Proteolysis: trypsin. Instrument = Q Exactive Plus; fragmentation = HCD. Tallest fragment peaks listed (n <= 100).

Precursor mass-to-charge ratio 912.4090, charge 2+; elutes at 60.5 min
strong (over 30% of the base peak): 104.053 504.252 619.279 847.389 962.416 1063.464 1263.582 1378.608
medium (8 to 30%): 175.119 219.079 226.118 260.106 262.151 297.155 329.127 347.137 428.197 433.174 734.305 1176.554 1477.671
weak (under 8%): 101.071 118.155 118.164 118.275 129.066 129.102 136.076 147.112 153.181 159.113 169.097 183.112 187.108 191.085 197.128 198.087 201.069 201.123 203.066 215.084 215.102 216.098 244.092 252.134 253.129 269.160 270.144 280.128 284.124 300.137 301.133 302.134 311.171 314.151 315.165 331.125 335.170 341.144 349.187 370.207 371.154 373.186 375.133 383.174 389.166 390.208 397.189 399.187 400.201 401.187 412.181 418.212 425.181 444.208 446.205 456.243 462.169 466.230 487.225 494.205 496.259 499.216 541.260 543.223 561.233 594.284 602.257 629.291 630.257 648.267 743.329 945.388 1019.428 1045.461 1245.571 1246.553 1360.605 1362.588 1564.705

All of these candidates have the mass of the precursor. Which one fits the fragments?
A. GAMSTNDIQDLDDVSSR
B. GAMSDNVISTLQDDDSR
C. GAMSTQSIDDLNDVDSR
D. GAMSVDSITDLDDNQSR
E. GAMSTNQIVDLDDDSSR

Which one? D, GAMSVDSITDLDDNQSR.

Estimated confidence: 99%
Peak assignments: 101.071 -> a2, 104.053 -> Imm-M, 129.066 -> b2, 159.113 -> int SV-CO, 169.097 -> int SV-H2O, 175.119 -> y1, 183.112 -> int SI-H2O, 187.108 -> int SV, 191.085 -> int MS-CO, 198.087 -> int QS-H2O, 201.069 -> int MS-H2O, 201.123 -> int SI, 203.066 -> int DS, 215.102 -> int VD, 216.098 -> int QS, 219.079 -> int MS, 260.106 -> b3, 262.151 -> y2, 284.124 -> int SVD-H2O, 302.134 -> int SVD, 329.127 -> b4-H2O, 347.137 -> b4, 373.186 -> y3-NH3, 389.166 -> int SVDS, 390.208 -> y3, 418.212 -> a5, 428.197 -> b5-H2O, 433.174 -> int MSVD, 446.205 -> b5, 487.225 -> y4-NH3, 504.252 -> y4, 543.223 -> b6-H2O, 561.233 -> b6, 602.257 -> y5-NH3, 619.279 -> y5, 630.257 -> b7-H2O, 648.267 -> b7, 734.305 -> y6, 847.389 -> y7, 945.388 -> y8-NH3, 962.416 -> y8, 1045.461 -> y9-H2O, 1063.464 -> y9, 1176.554 -> y10, 1245.571 -> y11-H2O, 1246.553 -> y11-NH3, 1263.582 -> y11, 1360.605 -> y12-H2O, 1378.608 -> y12, 1477.671 -> y13, 1564.705 -> y14